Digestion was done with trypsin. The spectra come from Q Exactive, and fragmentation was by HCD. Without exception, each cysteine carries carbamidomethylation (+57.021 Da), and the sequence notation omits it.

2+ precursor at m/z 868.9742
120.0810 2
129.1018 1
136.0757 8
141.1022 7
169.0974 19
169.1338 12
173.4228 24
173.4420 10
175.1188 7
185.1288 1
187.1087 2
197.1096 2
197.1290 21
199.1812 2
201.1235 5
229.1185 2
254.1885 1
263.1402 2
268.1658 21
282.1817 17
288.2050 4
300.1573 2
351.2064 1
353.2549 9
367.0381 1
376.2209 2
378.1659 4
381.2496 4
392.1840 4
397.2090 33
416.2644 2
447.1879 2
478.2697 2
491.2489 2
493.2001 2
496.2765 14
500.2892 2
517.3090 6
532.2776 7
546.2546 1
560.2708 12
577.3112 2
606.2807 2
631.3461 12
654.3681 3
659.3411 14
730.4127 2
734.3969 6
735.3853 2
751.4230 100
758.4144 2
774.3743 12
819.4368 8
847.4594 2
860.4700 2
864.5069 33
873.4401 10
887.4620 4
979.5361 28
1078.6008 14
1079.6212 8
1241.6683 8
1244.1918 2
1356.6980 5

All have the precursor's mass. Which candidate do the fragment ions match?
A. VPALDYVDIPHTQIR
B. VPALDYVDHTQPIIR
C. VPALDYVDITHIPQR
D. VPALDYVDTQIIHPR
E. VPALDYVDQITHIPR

Answer: A
Matched b and y ions per candidate: 20 for A, 16 for B, 16 for C, 15 for D and 15 for E.

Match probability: 0.99
Labelled peaks:
175.1188	y1 +R
288.2050	y2 +I
416.2644	y3 +Q
517.3090	y4 +T
654.3681	y5 +H
751.4230	y6 +P
864.5069	y7 +I
979.5361	y8 +D
1078.6008	y9 +V
1241.6683	y10 +Y
1356.6980	y11 +D
735.3853	y12++ +L
819.4368	y14++ +PA
197.1290	b2 +VP
268.1658	b3 +A
381.2496	b4 +L
496.2765	b5 +D
659.3411	b6 +Y
758.4144	b7 +V
873.4401	b8 +D
500.2892	y4-NH3
734.3969	y6-NH3
478.2697	b5-H2O
169.1338	a2
353.2549	a4
631.3461	a6
730.4127	a7
860.4700	p-NH3++
141.1022	internal PA-CO
169.0974	internal PA
185.1288	internal AL
201.1235	internal LD-CO
229.1185	internal LD
263.1402	internal YV
282.1817	internal PAL
300.1573	internal ALD
378.1659	internal DYV
392.1840	internal LDY
397.2090	internal PALD
491.2489	internal LDYV
560.2708	internal PALDY
577.3112	internal PHTQI
136.0757	immonium Y